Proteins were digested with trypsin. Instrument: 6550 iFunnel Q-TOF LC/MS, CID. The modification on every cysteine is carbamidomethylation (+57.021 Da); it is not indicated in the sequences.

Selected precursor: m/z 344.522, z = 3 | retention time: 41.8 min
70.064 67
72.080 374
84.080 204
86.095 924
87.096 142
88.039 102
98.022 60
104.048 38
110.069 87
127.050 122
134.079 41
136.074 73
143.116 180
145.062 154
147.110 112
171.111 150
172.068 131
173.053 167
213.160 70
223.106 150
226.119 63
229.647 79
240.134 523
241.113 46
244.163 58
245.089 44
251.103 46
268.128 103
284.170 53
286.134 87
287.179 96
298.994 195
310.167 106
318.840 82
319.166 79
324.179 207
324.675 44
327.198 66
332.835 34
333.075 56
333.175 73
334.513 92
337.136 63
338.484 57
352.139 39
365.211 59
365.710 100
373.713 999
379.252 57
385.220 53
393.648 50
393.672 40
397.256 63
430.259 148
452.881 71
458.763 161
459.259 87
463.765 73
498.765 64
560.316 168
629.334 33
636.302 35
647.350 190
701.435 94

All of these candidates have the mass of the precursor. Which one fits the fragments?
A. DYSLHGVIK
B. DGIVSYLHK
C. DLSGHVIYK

B.

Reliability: 0.99
Identified fragments: imm V 72.08, imm K-NH3 84.08, imm L/I 86.10, a1 88.04, imm H 110.07, y2-NH3++ 134.08, imm Y 136.07, internal GI-CO 143.12, a2 145.06, y1 147.11, internal GI 171.11, b2 173.05, internal IV 213.16, internal SY-CO 223.11, internal SY 251.10, b3-H2O 268.13, y2 284.17, b3 286.13, y5++ 324.18, y6++ 373.71, y3 397.26, y7++ 430.26, y8++ 458.76, y4 560.32, y5-H2O 629.33, y5 647.35